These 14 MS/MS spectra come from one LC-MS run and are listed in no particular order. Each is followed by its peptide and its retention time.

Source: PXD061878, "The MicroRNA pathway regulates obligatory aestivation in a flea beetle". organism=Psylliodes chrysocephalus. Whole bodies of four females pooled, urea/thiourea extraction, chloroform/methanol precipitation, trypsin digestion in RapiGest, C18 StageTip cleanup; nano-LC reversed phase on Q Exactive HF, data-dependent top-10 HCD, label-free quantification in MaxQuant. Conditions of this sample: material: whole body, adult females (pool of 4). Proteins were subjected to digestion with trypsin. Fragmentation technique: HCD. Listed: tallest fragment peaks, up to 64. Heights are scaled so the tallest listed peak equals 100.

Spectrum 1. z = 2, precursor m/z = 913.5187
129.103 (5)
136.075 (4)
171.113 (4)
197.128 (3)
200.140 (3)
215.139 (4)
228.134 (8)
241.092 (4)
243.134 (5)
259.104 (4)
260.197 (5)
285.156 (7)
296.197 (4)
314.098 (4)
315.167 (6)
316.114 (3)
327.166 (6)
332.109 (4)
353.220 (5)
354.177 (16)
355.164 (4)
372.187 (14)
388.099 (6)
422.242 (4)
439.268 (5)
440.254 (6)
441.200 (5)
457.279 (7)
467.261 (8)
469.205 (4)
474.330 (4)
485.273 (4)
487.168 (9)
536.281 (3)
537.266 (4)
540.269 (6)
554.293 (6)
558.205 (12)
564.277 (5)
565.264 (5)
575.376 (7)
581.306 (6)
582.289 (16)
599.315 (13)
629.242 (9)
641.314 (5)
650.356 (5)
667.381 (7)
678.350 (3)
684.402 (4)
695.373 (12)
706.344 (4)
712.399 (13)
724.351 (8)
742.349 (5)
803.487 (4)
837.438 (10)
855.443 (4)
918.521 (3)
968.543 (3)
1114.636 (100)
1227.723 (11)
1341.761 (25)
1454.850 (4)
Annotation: y10 at 1114.636, y12 at 1341.761, b6-17 at 582.289, b4-18 at 354.177, b4 at 372.187, b7 at 712.399, b6 at 599.315, b7-17 at 695.373, y11 at 1227.723, b5-18 at 467.261, internal IN at 228.134, b3 at 285.156, y5 at 575.376, a5 at 457.279, internal NSI at 315.167, internal PVDEV at 540.269, b6-18 at 581.306, internal PVDE at 441.200, y2 at 260.197, y1-18 at 129.103, internal PVDEVT at 641.314, y4 at 474.330, y13 at 1454.850, internal TI at 215.139, b5 at 485.273, b4-17 at 355.164, b2 at 171.113, a7 at 684.402, y7 at 803.487, internal GNS-18 at 241.092, internal GNS at 259.104, internal PV at 197.128, y8 at 918.521, internal IN-28 at 200.140
Proposed sequence: IGNSINIPVDEVTTILK (99%)
Elution time: 73.3 minutes

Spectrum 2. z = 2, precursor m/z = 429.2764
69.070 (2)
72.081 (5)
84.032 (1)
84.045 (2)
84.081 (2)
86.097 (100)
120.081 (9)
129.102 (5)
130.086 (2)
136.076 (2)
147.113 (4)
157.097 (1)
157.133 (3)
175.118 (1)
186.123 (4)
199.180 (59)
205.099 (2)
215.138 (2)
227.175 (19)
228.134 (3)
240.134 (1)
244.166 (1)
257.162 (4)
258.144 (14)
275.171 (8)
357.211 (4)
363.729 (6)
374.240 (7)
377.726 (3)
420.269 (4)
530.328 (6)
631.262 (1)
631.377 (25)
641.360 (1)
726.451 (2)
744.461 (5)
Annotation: Imm-L/I at 86.097, a2 at 199.180, y6 at 631.377, b2 at 227.175, y2-17 at 258.144, y2 at 275.171, y3 at 374.240, y7-18^2 at 363.729, y5 at 530.328, y1-18 at 129.102, Imm-V at 72.081, y7 at 744.461, prec-18^2 at 420.269, y3-17 at 357.211, y1 at 147.113, y2-18 at 257.162, internal VQ at 228.134, Imm-Q-17 at 84.045, Imm-K-17 at 84.081, internal LT at 215.138, y1-17 at 130.086, y7-18 at 726.451, internal GV at 157.097
Proposed sequence: ILTGVVQK (99%)
Elution time: 21.9 minutes

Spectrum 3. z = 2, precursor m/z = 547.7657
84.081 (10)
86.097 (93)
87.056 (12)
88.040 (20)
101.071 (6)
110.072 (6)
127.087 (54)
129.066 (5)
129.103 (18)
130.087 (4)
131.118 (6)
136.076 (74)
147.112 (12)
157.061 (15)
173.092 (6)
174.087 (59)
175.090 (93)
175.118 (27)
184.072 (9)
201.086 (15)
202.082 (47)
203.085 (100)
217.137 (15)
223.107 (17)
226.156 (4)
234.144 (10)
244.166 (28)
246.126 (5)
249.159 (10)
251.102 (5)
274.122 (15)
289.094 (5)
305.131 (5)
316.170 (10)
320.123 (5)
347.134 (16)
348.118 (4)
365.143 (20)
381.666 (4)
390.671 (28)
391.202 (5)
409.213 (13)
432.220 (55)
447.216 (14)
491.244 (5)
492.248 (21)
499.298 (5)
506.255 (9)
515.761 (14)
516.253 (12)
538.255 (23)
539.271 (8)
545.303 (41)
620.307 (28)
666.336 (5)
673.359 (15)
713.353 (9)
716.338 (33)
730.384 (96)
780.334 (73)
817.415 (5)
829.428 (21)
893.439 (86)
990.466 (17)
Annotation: y7 at 730.384, Imm-L/I at 86.097, y8 at 893.439, Imm-Y at 136.076, a2 at 174.087, y4 at 432.220, b2 at 202.082, y5 at 545.303, y1 at 175.118, b3 at 365.143, internal SY-28 at 223.107, b3-18 at 347.134, y6 at 673.359, internal AE at 201.086, a1 at 87.056, b2-18 at 184.072, y7-17 at 713.353, internal AE-28 at 173.092, Imm-Q at 101.071, internal SY at 251.102, internal GA at 129.066, b3-17 at 348.118
Proposed sequence: NSYGQLGAER (99%)
Probably co-isolated: AMIC(+57.02)QTM(+15.99)PK [z=2] - y1 at 147.112, b2 at 203.085, y2 at 244.166, b3 at 316.170, y3 at 391.202, y4 at 492.248, y5 at 620.307, y6 at 780.334
Elution time: 18.1 minutes

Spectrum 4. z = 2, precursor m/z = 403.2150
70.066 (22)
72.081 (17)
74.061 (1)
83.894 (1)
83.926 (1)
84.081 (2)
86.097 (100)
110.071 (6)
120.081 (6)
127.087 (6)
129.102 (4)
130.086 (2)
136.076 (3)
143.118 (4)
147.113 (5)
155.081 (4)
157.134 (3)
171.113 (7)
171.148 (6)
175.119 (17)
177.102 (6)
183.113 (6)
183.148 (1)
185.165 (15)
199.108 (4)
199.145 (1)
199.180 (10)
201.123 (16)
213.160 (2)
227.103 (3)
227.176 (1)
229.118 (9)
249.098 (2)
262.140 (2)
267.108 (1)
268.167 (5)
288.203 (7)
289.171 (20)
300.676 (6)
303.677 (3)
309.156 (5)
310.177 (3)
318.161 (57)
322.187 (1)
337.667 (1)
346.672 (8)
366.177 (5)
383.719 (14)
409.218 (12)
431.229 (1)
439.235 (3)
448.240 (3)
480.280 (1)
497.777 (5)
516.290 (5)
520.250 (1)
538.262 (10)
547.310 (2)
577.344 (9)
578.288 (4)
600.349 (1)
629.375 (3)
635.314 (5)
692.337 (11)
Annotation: Imm-L/I at 86.097, y5^2 at 318.161, Imm-P at 70.066, y1 at 175.119, y3 at 409.218, y6 at 692.337, y4 at 538.262, y6^2 at 346.672, b2 at 171.113, internal GP-28 at 127.087, Imm-F at 120.081, y5 at 635.314, b3 at 268.167, y5-18^2 at 309.156, internal GP at 155.081, internal PE-28 at 199.108, a2 at 143.118, internal PE at 227.103, y6-18^2 at 337.667, y2 at 322.187, y4-18 at 520.250
Proposed sequence: LGPESFR (99%)
Elution time: 24.3 minutes

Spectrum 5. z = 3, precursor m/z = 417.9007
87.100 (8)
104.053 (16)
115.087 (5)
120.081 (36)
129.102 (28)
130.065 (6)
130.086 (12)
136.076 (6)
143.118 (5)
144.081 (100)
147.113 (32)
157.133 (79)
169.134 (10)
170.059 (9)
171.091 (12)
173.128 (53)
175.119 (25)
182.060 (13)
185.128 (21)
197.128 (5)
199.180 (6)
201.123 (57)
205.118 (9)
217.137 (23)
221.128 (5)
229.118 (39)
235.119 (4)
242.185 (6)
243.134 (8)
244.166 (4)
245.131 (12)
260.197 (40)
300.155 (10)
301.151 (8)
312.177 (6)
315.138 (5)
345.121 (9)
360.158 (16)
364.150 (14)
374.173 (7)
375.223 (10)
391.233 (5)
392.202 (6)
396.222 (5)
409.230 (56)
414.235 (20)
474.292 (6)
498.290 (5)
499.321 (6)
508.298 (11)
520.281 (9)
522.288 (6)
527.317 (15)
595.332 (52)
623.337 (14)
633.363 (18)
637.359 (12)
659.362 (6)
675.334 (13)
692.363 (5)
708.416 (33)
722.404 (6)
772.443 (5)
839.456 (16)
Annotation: a2 at 157.133, y3 at 409.230, y5 at 595.332, y6 at 708.416, y1 at 175.119, b2 at 185.128, internal DLM at 360.158, Imm-M at 104.053, y7 at 839.456, y4 at 508.298, b3 at 300.155, y3^2 at 205.118, y2 at 312.177, y3-17 at 392.202
Proposed sequence: ALDLMLSVPHR (99%)
Probably co-isolated: KGDLIVTFDIK [z=3] - y1 at 147.113, y2 at 260.197, b3 at 301.151, y3 at 375.223, b4 at 414.235, y4 at 522.288, b5 at 527.317, y5 at 623.337, y6 at 722.404
Elution time: 44.3 minutes

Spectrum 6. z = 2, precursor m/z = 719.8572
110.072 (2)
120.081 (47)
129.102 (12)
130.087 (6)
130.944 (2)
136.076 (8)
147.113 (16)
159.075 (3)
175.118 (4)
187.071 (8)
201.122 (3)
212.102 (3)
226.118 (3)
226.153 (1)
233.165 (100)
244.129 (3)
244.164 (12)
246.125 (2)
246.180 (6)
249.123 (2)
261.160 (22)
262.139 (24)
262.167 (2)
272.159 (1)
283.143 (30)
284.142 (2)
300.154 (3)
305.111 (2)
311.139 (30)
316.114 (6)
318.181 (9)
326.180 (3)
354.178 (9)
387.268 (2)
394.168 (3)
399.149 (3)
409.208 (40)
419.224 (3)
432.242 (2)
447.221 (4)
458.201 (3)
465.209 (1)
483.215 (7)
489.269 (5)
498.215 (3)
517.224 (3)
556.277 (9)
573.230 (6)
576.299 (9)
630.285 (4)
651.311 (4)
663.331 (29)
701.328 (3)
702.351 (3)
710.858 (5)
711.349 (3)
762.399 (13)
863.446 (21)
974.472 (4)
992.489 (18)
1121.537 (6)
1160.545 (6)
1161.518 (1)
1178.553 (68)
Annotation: a2 at 233.165, y12 at 1178.553, Imm-F at 120.081, y7 at 663.331, b2 at 261.160, y9 at 863.446, y10 at 992.489, y1 at 147.113, y8 at 762.399, y1-18 at 129.102, b3 at 318.181, y6 at 576.299, internal GE at 187.071, internal GEE at 316.114, y1-17 at 130.087, y2 at 246.180, y11 at 1121.537, y12-18 at 1160.545, prec-18^2 at 710.858, y5 at 489.269, b4 at 447.221, y10-18 at 974.472, internal GE-28 at 159.075, internal IGE at 300.154, internal TV at 201.122, prec-17^2 at 711.349, y4 at 432.242, y12-17 at 1161.518
Proposed sequence: FIGEETVSSGGEVK (99%)
Elution time: 29.0 minutes

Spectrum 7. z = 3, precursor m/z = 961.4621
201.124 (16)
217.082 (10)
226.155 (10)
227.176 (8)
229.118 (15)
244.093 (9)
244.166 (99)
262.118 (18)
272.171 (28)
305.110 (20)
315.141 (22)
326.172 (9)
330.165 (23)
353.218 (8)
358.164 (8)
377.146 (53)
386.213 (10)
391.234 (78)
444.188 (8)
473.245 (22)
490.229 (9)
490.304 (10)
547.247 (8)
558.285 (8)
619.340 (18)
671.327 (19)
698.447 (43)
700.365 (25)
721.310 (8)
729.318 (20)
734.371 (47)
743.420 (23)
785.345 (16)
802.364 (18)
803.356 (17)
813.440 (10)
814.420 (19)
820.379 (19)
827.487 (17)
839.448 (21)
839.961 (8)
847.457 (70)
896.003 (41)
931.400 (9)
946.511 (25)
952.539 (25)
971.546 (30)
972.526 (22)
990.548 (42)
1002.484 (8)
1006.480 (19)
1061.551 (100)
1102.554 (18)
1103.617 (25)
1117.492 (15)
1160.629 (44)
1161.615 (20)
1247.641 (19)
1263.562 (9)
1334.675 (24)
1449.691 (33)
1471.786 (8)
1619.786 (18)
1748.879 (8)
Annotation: y9 at 1061.551, y2 at 244.166, y3 at 391.234, y7 at 847.457, b3 at 377.146, y6 at 734.371, y10 at 1160.629, y13 at 1449.691, y8 at 946.511, y12 at 1334.675, y11 at 1247.641, b9 at 1006.480, b8 at 820.379, b8-18 at 802.364, y5 at 619.340, b2 at 262.118, y15 at 1619.786, b8-17 at 803.356, internal DL-28 at 201.124, internal DL at 229.118, b10-17 at 1117.492, y2-18 at 226.155, y4 at 490.304, b4 at 490.229, b11 at 1263.562, b7 at 721.310, y16 at 1748.879, b5 at 547.247, internal WQE at 444.188
Proposed sequence: FNDLGSSVWQEGLDSSVDVLDEVFPK (99%)
Elution time: 90.6 minutes

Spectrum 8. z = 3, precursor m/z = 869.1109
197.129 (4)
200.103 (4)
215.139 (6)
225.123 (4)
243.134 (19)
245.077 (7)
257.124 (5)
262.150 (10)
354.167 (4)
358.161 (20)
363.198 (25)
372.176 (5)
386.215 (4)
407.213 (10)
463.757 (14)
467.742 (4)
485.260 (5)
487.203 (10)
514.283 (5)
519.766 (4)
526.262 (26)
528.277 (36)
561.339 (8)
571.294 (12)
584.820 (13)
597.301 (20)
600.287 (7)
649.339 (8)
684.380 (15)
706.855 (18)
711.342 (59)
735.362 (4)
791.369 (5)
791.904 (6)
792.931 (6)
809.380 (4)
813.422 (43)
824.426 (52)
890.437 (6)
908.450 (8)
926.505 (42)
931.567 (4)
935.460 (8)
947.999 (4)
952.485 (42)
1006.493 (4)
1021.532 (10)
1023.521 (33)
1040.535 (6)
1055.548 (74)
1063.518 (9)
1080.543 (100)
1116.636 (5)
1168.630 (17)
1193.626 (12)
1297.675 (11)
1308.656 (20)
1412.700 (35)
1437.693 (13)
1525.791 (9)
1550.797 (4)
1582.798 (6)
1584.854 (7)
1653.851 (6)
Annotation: y10 at 1080.543, b9 at 1055.548, y6 at 711.342, y7 at 824.426, b7 at 813.422, b8 at 926.505, y8 at 952.485, b9^2 at 528.277, b12 at 1412.700, y9 at 1023.521, y4 at 526.262, y3 at 363.198, internal IED at 358.161, y5 at 597.301, y12 at 1308.656, internal LE at 243.134, b12^2 at 706.855, b10 at 1168.630, b6 at 684.380, b8^2 at 463.757, b10^2 at 584.820, y13 at 1437.693, y11 at 1193.626, b5 at 571.294, b11 at 1297.675, y2 at 262.150, internal EIED at 487.203, b7^2 at 407.213, y10-17 at 1063.518, b13 at 1525.791, b11^2 at 649.339, y8-17 at 935.460, internal ED at 245.077, b19^2 at 1040.535, b15 at 1653.851, b14^2 at 791.904, internal LE-28 at 215.139, b14 at 1582.798, internal GAQ at 257.124, internal LEIE at 485.260, internal EIE at 372.176, b17^2 at 947.999, b9-17^2 at 519.766, y8-18^2 at 467.742, internal LE-18 at 225.123, internal EIE-18 at 354.167, b3 at 386.215, internal AQ at 200.103, y9-17 at 1006.493
Proposed sequence: RTQGQLEIEIEDLGAQLNAYTSR (99%)
Probably co-isolated: GHVEADVTVIPLEEGQGTLVGPIFK [z=3] - y5 at 561.339, b8 at 809.380, b9 at 908.450, y9 at 931.567, b10 at 1021.532, y11 at 1116.636, y15 at 1584.854
Elution time: 71.4 minutes

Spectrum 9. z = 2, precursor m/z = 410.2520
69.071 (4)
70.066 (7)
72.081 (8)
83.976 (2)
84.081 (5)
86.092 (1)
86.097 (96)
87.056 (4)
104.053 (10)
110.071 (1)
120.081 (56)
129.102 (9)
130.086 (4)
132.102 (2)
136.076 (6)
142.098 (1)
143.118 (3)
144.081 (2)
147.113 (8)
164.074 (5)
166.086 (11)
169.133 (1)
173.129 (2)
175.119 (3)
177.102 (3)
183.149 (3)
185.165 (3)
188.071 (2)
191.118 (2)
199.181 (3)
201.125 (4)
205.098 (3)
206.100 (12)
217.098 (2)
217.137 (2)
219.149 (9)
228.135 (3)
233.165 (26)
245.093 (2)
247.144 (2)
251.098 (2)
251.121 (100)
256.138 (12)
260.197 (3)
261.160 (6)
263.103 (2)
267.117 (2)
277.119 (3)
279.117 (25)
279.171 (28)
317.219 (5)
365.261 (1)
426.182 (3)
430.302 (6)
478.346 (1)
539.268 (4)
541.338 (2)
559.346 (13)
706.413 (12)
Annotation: Imm-L/I at 86.097, Imm-F at 120.081, a2 at 233.165, y5 at 559.346, y6 at 706.413, y1-18 at 129.102, y1 at 147.113, b2 at 261.160, y4 at 430.302, Imm-K-17 at 84.081, y3 at 317.219, y1-17 at 130.086, y2 at 260.197, internal FE at 277.119, y5-18 at 541.338
Proposed sequence: IFELGLK (85%); or IFEIGIK (10%)
I/L variants: identical fragment masses.
Elution time: 43.8 minutes

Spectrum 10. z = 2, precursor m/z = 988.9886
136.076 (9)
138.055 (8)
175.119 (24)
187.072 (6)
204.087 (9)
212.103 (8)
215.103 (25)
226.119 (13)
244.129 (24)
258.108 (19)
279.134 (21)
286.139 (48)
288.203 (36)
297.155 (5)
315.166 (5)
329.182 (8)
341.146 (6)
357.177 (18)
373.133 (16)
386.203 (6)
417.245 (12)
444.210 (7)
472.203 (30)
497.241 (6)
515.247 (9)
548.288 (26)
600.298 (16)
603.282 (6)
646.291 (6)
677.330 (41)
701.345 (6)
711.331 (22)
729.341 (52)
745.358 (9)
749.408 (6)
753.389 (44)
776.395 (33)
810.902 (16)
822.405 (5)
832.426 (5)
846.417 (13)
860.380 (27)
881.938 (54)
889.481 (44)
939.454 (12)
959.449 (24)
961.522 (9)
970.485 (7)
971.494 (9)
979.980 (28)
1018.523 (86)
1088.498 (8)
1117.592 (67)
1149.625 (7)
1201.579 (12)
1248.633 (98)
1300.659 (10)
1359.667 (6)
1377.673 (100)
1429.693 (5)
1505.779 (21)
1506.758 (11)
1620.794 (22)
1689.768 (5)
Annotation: y11 at 1377.673, y10 at 1248.633, y8 at 1018.523, y9 at 1117.592, y15^2 at 881.938, b7 at 729.341, b3 at 286.139, y7 at 889.481, y12^2 at 753.389, y5 at 677.330, y2 at 288.203, y6 at 776.395, b5 at 472.203, prec-18^2 at 979.980, b8 at 860.380, y4 at 548.288, b2 at 215.103, y1 at 175.119, internal DK at 244.129, b9 at 959.449, b7-18 at 711.331, y13 at 1620.794, y12 at 1505.779, internal DAA at 258.108, b4 at 357.177, internal DAAD at 373.133, y13^2 at 810.902, b6 at 600.298, y14^2 at 846.417, y16^2 at 939.454, y3 at 417.245, b11 at 1201.579, b10 at 1088.498, a4 at 329.182, a5 at 444.210, internal AADK at 386.203, a7 at 701.345, y11-18 at 1359.667, internal DA at 187.072, internal ADK at 315.166, b15 at 1689.768, b13 at 1429.693
Proposed sequence: VDAADKEMVELVEMEIR (99%)
Elution time: 70.0 minutes

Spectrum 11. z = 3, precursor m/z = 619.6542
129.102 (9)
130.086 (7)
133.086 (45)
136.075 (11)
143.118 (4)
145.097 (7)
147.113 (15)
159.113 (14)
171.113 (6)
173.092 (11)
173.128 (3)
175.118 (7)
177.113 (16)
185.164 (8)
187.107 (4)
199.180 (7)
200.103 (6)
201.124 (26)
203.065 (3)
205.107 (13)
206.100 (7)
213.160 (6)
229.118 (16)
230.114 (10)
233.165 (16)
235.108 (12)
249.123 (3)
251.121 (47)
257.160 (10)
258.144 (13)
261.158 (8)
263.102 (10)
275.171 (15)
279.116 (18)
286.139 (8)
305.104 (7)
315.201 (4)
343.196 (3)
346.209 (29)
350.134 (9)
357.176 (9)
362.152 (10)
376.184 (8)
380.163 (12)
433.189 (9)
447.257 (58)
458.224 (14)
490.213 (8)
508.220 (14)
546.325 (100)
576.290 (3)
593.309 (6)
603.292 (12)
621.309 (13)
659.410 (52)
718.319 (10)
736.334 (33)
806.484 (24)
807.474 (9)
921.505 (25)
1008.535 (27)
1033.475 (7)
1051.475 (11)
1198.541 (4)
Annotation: y5 at 546.325, y4 at 447.257, y6 at 659.410, a2 at 251.121, b7 at 736.334, y3 at 346.209, y9 at 1008.535, internal LS at 201.124, y8 at 921.505, y7 at 806.484, b2 at 279.116, internal ID at 229.118, internal FI-28 at 233.165, y1 at 147.113, y2 at 275.171, b5 at 508.220, y2-17 at 258.144, b6 at 621.309, internal DF-28 at 235.108, b3 at 380.163, b6-18 at 603.292, b10 at 1051.475, internal TA at 173.092, internal TAG at 230.114, internal DF at 263.102, b3-18 at 362.152, b7-18 at 718.319, y2-18 at 257.160, internal SDF at 350.134, internal AGID at 357.176, b4-18 at 433.189, y1-18 at 129.102, internal GID at 286.139, internal FI at 261.158, internal IV-28 at 185.164, b5-18 at 490.213, internal DFI at 376.184, internal TA-28 at 145.097, y1-17 at 130.086, b10-18 at 1033.475, internal AQ at 200.103, a6 at 593.309, internal IV at 213.160, internal GI at 171.113, internal GI-28 at 143.118, b11 at 1198.541, internal FT at 249.123, internal LS-28 at 173.128, internal SD at 203.065, internal TAGI at 343.196
Proposed sequence: MFTAGIDLSDFIVTAQK (99%)
Elution time: 80.9 minutes

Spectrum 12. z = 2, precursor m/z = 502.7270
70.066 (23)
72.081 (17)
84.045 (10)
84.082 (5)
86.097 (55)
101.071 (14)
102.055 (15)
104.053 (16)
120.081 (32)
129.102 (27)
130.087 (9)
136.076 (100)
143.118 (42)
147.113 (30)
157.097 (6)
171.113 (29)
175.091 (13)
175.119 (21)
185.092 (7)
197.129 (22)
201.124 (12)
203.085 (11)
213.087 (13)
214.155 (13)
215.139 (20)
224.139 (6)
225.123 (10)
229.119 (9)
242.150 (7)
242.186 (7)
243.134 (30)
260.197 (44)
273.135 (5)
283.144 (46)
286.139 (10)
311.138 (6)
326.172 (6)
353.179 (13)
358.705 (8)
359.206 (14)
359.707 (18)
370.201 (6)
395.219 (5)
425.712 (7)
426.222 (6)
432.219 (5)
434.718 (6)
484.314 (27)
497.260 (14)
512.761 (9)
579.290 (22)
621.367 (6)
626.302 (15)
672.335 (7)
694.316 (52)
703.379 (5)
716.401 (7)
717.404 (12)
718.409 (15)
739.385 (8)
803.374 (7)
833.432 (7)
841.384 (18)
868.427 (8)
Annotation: Imm-Y at 136.076, y5 at 694.316, a2 at 283.144, Imm-F at 120.081, y4 at 579.290, y1 at 175.119, y6 at 841.384, Imm-E at 102.055, Imm-Q at 101.071, Imm-E-18 at 84.045, b2 at 311.138, y3 at 432.219
Proposed sequence: YFDFQER (99%)
Probably co-isolated: QLQIGVELEANHR [z=3] - b2 at 242.150, y3 at 426.222, y4 at 497.260, y5 at 626.302, y6 at 739.385, y7 at 868.427
Elution time: 32.6 minutes

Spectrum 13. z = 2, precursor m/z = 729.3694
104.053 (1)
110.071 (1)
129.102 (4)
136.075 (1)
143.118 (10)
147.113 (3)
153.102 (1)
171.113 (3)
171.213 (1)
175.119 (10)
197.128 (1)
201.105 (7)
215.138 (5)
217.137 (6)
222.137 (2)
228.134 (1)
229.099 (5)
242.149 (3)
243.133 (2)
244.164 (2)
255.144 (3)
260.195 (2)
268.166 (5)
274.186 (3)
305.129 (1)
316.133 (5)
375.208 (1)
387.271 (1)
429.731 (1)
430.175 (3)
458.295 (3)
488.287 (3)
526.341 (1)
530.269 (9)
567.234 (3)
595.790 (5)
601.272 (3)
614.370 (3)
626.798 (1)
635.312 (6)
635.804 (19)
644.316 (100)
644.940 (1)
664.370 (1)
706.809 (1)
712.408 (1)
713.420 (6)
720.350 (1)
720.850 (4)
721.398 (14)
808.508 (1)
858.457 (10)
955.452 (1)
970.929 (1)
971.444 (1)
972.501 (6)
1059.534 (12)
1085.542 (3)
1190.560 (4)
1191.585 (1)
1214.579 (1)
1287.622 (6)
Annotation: y11^2 at 644.316, y11-17^2 at 635.804, y6 at 721.398, y9 at 1059.534, a2 at 143.118, y1 at 175.119, y7 at 858.457, y9^2 at 530.269, internal PM-28 at 201.105, y8 at 972.501, y11-18^2 at 635.312, y11 at 1287.622, internal PM at 229.099, b3 at 268.166, y10^2 at 595.790, internal PMS at 316.133, prec-17^2 at 720.850, internal PMSNH at 567.234, y2 at 274.186, internal PMSN at 430.175, b2 at 171.113, Imm-Y at 136.075, b2-18 at 153.102, Imm-H at 110.071, y7^2 at 429.731, y3 at 387.271, Imm-M at 104.053
Proposed sequence: GLPMSNHGNYIVR (99%)
Elution time: 26.3 minutes

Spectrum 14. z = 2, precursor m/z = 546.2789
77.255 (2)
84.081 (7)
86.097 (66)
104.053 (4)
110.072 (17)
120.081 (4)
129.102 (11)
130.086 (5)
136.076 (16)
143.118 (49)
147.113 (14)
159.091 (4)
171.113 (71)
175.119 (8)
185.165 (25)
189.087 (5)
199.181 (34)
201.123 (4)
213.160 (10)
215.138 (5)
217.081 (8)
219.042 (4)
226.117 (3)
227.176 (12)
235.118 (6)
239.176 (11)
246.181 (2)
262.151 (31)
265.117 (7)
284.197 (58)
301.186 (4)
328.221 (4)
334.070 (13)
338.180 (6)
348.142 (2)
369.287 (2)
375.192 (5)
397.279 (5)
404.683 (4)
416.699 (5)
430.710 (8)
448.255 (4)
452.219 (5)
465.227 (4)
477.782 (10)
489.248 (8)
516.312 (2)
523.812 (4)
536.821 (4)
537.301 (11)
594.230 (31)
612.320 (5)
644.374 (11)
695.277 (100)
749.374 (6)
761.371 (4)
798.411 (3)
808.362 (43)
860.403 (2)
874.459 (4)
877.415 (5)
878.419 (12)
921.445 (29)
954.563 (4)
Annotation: y6 at 695.277, b2 at 171.113, Imm-L/I at 86.097, b3 at 284.197, a2 at 143.118, y7 at 808.362, internal LI-28 at 199.181, y5 at 594.230, y2 at 262.151, y8 at 921.445, internal VL-28 at 185.165, internal LI at 227.176, internal VL at 213.160, y1 at 175.119, internal IT at 215.138, y8-18^2 at 452.219, b4 at 397.279, y7^2 at 404.683, internal LIT at 328.221, y6^2 at 348.142, a4 at 369.287
Proposed sequence: AVLITGC(+57.02)DSR (99%)
Elution time: 22.6 minutes